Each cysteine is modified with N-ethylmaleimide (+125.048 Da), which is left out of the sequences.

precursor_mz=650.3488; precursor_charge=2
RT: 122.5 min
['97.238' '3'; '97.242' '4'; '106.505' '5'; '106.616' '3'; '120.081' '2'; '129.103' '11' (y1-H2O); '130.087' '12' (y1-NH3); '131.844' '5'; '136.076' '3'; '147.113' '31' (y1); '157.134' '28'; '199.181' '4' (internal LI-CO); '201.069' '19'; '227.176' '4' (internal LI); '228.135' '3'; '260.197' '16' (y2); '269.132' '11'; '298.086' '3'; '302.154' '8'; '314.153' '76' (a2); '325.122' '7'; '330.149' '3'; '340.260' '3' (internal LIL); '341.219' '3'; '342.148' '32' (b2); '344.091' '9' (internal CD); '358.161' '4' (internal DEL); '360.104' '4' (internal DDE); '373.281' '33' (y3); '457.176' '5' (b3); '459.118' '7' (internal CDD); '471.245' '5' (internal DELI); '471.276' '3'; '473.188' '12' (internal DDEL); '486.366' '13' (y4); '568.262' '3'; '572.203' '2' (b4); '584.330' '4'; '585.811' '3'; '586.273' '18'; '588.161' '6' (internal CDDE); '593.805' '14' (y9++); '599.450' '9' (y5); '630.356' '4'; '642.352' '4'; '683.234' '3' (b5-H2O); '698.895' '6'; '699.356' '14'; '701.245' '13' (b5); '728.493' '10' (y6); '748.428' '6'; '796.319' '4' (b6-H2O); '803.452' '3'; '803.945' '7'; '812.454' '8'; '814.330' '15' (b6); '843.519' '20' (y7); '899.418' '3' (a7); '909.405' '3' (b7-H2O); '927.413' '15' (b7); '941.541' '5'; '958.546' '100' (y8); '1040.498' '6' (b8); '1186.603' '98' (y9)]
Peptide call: ICDDELILIK, 99%
PTMs: only the fixed ones; Formula: C58H98N12O19S; Theoretical neutral mass: 1298.6792 Da; Explained intensity: 76%; From protein: T-complex protein 1 subunit alpha (CCT1, P12613); Location: 359-368; Residues the ladder does not order: none

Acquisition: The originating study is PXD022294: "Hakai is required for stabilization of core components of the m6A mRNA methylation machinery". Sample from Drosophila melanogaster. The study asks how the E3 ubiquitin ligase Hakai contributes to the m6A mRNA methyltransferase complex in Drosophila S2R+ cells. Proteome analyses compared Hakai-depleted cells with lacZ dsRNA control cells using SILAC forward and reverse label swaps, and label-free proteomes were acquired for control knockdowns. Recorded for this sample: strain: S2R+; material: cells; silac mix: Hakai knockdown (heavy) vs lacZ control knockdown (light), forward. Digestion was done with trypsin. The measurements used Q Exactive Plus as the mass spectrometer and HCD for fragmentation.